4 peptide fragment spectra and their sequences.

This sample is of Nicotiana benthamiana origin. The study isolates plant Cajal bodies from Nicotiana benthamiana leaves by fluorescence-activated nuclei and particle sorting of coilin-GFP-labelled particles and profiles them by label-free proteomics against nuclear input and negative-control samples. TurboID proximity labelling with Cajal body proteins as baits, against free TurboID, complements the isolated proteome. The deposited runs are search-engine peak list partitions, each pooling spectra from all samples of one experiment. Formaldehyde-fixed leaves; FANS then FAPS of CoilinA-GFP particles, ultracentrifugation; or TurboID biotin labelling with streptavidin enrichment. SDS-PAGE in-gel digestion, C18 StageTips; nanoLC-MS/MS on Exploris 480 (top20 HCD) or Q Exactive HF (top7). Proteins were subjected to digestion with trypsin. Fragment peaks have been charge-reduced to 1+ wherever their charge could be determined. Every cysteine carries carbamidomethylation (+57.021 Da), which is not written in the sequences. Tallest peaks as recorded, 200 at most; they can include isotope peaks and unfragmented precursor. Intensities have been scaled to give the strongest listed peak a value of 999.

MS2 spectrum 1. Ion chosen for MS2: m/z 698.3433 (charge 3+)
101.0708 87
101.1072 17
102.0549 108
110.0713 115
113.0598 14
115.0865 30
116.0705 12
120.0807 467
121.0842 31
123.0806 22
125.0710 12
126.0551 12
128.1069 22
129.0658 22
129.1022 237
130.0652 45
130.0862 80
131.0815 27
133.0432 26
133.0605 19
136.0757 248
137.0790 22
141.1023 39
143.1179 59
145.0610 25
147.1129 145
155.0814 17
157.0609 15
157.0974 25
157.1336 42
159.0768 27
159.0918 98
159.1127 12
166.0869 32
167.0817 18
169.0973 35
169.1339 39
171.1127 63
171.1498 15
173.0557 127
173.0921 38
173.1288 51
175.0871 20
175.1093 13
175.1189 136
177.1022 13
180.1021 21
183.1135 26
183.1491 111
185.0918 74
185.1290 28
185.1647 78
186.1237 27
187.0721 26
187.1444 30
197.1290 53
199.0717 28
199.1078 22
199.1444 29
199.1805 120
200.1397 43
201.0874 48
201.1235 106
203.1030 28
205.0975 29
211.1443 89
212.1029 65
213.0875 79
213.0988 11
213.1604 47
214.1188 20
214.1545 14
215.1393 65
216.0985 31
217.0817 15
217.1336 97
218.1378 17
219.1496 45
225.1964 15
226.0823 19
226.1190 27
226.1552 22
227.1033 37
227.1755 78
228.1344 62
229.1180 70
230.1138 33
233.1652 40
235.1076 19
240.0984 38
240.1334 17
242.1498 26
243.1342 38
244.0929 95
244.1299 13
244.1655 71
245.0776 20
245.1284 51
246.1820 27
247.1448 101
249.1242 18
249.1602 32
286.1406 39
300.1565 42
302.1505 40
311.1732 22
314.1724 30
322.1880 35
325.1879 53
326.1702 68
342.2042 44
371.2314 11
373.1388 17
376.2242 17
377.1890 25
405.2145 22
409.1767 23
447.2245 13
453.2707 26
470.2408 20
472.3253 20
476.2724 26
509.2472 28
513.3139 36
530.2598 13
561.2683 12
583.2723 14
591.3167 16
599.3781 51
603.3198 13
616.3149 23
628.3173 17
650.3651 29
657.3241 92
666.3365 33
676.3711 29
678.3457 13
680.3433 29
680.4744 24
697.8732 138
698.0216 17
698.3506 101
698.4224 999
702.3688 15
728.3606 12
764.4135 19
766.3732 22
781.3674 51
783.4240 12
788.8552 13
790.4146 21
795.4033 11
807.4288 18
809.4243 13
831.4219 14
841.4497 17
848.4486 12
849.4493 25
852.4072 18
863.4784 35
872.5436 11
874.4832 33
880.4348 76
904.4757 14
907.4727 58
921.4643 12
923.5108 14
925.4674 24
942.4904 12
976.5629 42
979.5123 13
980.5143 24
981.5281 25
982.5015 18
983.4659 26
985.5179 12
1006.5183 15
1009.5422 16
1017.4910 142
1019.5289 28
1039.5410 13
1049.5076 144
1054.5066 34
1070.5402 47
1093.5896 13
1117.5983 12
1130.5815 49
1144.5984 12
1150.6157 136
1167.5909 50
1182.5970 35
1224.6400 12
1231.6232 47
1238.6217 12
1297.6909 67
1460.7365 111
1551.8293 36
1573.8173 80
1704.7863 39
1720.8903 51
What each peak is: 120.0807 immonium F, 1017.4910 y8, 175.1189 y1, 173.0557 b2, 110.0713 immonium H, 1460.7365 y12, 102.0549 immonium E, 159.0918 immonium W, 244.0929 b3, 101.0708 immonium Q, 1573.8173 y13, 880.4348 y7, 1720.8903 y14, 781.3674 y6, 245.1284 y2-NH3, 1130.5815 y9, 1231.6232 y10, 666.3365 y5, 121.0842 immonium F M+1, 216.0985 a3, 680.3433 y11²⁺, 509.2472 y8²⁺, 145.0610 a2, 925.4674 y15²⁺, 616.3149 y10²⁺, 226.0823 b3-H2O, 373.1388 b4
Peptide: DGAEFLTQTIHVDWAFSR
Probability correct: 99%
Elemental formula: C95H137N25O29

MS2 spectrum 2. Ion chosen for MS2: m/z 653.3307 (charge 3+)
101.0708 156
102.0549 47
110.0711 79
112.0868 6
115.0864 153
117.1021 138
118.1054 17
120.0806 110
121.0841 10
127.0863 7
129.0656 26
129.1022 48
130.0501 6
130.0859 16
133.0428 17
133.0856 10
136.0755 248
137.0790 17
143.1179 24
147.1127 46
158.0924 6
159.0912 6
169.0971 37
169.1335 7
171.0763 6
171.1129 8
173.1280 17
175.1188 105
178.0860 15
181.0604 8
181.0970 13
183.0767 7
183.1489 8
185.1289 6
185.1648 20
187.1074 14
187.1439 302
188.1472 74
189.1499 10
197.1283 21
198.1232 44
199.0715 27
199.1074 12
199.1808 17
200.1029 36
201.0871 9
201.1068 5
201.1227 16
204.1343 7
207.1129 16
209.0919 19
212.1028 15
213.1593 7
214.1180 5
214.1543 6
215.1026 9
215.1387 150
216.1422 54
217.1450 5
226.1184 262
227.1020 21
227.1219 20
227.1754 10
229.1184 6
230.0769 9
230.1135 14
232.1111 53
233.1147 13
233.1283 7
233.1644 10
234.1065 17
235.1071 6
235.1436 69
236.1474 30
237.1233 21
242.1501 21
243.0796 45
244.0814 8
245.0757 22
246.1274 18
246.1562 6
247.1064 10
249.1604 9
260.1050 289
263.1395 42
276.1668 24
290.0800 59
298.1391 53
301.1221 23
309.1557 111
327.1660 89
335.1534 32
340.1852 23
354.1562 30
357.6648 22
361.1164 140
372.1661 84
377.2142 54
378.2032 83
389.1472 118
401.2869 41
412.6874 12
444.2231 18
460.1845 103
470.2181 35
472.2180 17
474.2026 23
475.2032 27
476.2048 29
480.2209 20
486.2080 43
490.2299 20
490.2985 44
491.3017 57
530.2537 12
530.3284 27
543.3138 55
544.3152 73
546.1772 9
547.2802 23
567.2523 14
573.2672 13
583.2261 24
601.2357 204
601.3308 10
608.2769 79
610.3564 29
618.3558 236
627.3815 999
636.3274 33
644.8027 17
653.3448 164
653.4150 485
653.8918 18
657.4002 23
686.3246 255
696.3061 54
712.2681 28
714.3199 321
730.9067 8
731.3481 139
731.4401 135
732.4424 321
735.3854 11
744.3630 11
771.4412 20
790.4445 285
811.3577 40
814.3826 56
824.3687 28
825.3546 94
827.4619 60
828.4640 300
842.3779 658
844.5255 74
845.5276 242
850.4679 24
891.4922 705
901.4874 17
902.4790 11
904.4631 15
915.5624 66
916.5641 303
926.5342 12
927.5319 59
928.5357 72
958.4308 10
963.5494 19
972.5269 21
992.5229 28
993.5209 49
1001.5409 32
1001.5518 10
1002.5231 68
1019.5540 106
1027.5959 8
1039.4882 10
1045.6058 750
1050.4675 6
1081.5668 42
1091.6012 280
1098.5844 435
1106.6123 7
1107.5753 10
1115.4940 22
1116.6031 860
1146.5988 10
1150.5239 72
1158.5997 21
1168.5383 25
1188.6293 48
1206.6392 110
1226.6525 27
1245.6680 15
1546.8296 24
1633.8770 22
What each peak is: 627.3815 y5, 1116.6031 y9, 891.4922 y7, 842.3779 b7, 1098.5844 y9-H2O, 714.3199 b6, 790.4445 y6, 226.1184 QP internal, 686.3246 a6, 136.0755 immonium Y, 601.2357 b5, 101.0708 immonium Q, 309.1557 PQT-H2O internal, 120.0806 immonium F, 1019.5540 y8, 175.1188 y1, 825.3546 b7-NH3, 327.1660 PQT internal, 372.1661 b3, 110.0711 immonium H, 1150.5239 b10-H2O, 1002.5231 y8-NH3, 814.3826 a7, 696.3061 b6-H2O, 102.0549 immonium E, 198.1232 QP-CO internal, 486.2080 b4, 401.2869 y3, 470.2181 b8²⁺, 1001.5409 y8-H2O, 354.1562 b3-H2O, 610.3564 y5-NH3, 824.3687 b7-H2O, 530.3284 y4, 1226.6525 y10-H2O, 1168.5383 b10, 583.2261 b5-H2O, 301.1221 b5²⁺, 340.1852 PEI internal, 357.6648 b6²⁺, 242.1501 LQ internal, 227.1020 PE internal, 227.1219 QP internal M+1, 480.2209 HNDL internal, 490.2299 PQTY internal, 209.0919 PE-H2O internal, 137.0790 immonium Y M+1, 199.1808 IL-CO internal, 201.1227 DL-CO internal, 207.1129 a2, 212.1028 QT-H2O internal, 230.1135 QT internal, 199.1074 PE-CO internal, 412.6874 b7-H2O²⁺, 121.0841 immonium F M+1, 227.1754 IL internal, 230.0769 ND internal, 158.0924 y1-NH3, 1050.4675 b9-NH3, 112.0868 immonium R-NH3, 229.1184 DL internal, 214.1543 LQ-CO internal
Peptide: SFHNDLQPQTYPEILR
Probability correct: 99%
Elemental formula: C88H132N24O27

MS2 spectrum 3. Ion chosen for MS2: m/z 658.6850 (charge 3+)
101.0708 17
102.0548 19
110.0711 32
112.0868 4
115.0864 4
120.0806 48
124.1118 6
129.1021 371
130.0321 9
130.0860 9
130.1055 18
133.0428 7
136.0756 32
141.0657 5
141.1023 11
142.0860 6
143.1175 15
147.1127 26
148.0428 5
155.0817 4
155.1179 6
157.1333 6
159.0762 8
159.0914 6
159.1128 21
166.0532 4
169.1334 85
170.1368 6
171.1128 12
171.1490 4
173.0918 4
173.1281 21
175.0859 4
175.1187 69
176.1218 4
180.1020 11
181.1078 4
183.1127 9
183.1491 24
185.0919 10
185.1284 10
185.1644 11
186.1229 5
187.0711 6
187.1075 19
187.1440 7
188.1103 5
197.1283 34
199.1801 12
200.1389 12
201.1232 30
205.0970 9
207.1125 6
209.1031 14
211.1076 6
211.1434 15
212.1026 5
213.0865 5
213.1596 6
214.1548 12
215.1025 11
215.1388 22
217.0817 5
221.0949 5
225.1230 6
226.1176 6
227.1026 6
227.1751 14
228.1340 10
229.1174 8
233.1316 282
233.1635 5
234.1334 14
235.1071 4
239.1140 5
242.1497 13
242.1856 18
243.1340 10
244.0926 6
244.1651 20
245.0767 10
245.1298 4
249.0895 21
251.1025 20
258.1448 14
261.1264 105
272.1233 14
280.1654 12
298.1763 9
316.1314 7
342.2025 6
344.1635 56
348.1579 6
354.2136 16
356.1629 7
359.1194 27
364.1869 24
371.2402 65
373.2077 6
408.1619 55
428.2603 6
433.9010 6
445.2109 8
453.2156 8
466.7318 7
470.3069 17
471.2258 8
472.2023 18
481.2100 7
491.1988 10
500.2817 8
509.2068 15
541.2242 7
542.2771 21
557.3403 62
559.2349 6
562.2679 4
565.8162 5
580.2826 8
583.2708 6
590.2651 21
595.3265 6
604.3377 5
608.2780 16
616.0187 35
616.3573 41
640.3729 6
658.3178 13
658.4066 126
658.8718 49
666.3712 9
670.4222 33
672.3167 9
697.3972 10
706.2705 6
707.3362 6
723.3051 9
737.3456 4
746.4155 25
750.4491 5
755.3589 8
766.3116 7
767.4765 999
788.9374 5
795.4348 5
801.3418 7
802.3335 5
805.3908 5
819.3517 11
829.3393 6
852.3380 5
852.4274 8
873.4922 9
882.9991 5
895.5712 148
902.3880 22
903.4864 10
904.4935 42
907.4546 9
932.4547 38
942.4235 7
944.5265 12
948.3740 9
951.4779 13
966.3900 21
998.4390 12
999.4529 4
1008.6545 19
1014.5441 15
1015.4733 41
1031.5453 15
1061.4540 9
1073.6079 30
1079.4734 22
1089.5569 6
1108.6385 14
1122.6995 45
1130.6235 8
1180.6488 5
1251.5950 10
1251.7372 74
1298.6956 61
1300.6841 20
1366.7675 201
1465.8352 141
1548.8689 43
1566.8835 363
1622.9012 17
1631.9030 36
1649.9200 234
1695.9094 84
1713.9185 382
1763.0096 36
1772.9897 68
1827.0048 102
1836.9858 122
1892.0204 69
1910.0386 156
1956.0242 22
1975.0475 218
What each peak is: 767.4765 y7, 1713.9185 y15, 1566.8835 y14, 233.1316 a2, 1649.9200 y15-CH4SO, 1366.7675 y12, 895.5712 y8, 1465.8352 y13, 261.1264 b2, 1827.0048 y16, 1695.9094 y15-H2O, 1251.7372 y11, 175.1187 y1, 371.2402 y3, 557.3403 y5, 344.1635 b3-CH4SO, 408.1619 b3, 1122.6995 y10, 1548.8689 y14-H2O, 1015.4733 b9-CH4SO, 1763.0096 y16-CH4SO, 197.1283 b2-CH4SO, 670.4222 y6, 201.1232 TV internal, 359.1194 DEN internal, 183.1491 PL-CO internal, 1079.4734 b9, 902.3880 b8-CH4SO, 966.3900 b8, 159.1128 SV-CO internal, 173.1281 TV-CO internal, 590.2651 b5-H2O, 249.0895 M[+15.9949]T internal, 1008.6545 y9, 187.1075 SV internal, 102.0548 immonium E, 242.1856 LK internal, 472.2023 DENL internal, 470.3069 y4, 608.2780 b5, 354.2136 y3-NH3, 211.1434 PL internal, 509.2068 b4, 234.1334 a2 M+1, 200.1389 NL-CO internal, 280.1654 PLS-H2O internal, 215.1025 VD internal, 245.0767 DE internal, 491.1988 b4-H2O, 228.1340 NL internal, 1061.4540 b9-H2O, 723.3051 b6, 183.1127 TV-H2O internal, 948.3740 b8-H2O, 298.1763 PLS internal, 580.2826 a5, 445.2109 b4-CH4SO, 348.1579 M[+15.9949]TV internal, 244.0926 EN internal, 750.4491 y7-NH3, 217.0817 DE-CO internal, 188.1103 SV internal M+1, 186.1229 y3²⁺, 221.0949 M[+15.9949]T-CO internal, 176.1218 y1 M+1, 112.0868 immonium R-NH3
Peptide: M[+15.9949]LM[+15.9949]TVDENLKPLSVPVR
Probability correct: 99%
Elemental formula: C85H148N22O27S2

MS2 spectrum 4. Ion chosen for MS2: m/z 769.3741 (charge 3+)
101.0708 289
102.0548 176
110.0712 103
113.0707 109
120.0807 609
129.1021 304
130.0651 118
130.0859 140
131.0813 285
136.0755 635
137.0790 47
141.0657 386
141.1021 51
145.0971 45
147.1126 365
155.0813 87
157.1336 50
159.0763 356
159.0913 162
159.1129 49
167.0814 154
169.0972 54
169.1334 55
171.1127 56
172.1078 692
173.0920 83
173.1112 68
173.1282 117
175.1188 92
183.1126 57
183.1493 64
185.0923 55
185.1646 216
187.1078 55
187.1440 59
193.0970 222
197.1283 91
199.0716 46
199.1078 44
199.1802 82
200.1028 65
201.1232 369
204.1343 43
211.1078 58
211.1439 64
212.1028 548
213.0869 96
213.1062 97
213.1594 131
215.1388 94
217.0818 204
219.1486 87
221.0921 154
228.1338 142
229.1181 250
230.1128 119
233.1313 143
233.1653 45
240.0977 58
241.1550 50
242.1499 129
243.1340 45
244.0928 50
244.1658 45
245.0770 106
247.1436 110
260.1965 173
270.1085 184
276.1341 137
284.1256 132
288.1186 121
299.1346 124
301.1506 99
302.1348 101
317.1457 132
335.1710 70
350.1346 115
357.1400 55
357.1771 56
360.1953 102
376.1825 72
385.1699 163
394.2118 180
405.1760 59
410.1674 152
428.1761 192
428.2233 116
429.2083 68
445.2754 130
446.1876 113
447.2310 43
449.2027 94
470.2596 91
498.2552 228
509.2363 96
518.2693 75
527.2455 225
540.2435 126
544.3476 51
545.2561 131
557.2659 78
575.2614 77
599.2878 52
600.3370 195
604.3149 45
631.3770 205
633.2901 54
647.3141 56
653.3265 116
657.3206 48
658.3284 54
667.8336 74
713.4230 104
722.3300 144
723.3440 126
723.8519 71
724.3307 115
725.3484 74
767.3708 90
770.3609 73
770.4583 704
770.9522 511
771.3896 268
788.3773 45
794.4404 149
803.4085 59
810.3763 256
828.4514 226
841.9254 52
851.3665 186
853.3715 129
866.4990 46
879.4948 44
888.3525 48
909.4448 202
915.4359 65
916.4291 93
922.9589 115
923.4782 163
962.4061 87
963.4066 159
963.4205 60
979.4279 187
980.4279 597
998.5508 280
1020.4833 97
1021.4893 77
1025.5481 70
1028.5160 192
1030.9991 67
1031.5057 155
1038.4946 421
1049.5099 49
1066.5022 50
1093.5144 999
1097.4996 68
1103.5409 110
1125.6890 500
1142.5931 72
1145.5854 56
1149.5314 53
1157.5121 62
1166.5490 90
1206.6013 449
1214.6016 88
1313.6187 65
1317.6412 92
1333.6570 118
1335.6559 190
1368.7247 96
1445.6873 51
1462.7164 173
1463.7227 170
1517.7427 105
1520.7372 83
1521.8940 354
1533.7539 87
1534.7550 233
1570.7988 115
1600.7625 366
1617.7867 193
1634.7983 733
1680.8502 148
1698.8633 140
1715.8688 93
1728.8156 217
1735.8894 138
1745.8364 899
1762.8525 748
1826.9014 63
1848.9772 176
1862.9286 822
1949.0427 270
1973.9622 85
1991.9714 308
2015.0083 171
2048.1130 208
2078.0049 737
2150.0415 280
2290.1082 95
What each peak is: 1745.8364 y15, 120.0807 immonium F, 141.0657 b2-H2O, 1600.7625 b15, 147.1126 y1, 159.0763 b2, 129.1021 y1-H2O, 101.0708 immonium Q, 131.0813 a2, 1728.8156 y15-NH3, 1617.7867 y14, 102.0548 immonium E, 963.4066 y8, 1031.5057 y18²⁺ M+1, 130.0859 y1-NH3, 723.3440 y12²⁺, 428.2233 y4, 922.9589 y16²⁺, 110.0712 immonium H, 1317.6412 y11, 1973.9622 y17, 723.8519 y12²⁺ M+1, 1030.9991 y18²⁺, 1826.9014 y16-H2O, 1445.6873 y12
Peptide: GTSSEVQTAQQLIQEFMGSHK
Probability correct: 90%
Elemental formula: C97H156N28O35S